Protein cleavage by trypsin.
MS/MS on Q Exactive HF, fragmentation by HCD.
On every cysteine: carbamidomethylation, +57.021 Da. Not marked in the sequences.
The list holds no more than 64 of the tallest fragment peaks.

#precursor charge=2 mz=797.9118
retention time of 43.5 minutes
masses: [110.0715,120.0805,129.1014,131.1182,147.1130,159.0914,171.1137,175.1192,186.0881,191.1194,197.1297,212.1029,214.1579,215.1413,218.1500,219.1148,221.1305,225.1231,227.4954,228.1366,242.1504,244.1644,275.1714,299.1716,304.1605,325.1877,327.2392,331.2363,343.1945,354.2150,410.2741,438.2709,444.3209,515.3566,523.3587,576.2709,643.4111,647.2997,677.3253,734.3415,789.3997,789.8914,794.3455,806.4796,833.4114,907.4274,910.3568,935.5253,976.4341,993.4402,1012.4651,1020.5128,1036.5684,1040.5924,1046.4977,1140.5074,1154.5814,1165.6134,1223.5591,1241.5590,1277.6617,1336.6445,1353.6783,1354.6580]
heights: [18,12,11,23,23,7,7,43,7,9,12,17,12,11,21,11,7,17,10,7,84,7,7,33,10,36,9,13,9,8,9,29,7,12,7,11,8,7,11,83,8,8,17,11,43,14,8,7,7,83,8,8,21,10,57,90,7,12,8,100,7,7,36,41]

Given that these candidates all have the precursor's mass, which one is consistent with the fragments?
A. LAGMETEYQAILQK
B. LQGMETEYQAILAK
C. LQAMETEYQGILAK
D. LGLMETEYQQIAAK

Choose B, LQGMETEYQAILAK. Matched b and y fragment ions: 4 for A, 13 for B, 6 for C and 3 for D.

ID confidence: very high, 99%
Fragment assignments:
242.1504 → b2
1353.6783 → y12
299.1716 → b3
147.1130 → y1
1036.5684 → y9
218.1500 → y2
225.1231 → b2-NH3
331.2363 → y3
214.1579 → a2
1165.6134 → y10
515.3566 → y5
806.4796 → y7
129.1014 → y1-H2O
789.3997 → parent-NH3^2+
643.4111 → y6
1336.6445 → y12-NH3
935.5253 → y8
444.3209 → y4
Further peaks fit a co-eluting peptide: AGILTFCVGTSQADR [z=2] - y1 175.1192, y5 576.2709, y6 677.3253, y7 734.3415, y8 833.4114, y9 993.4402, y10 1140.5074, y11 1241.5590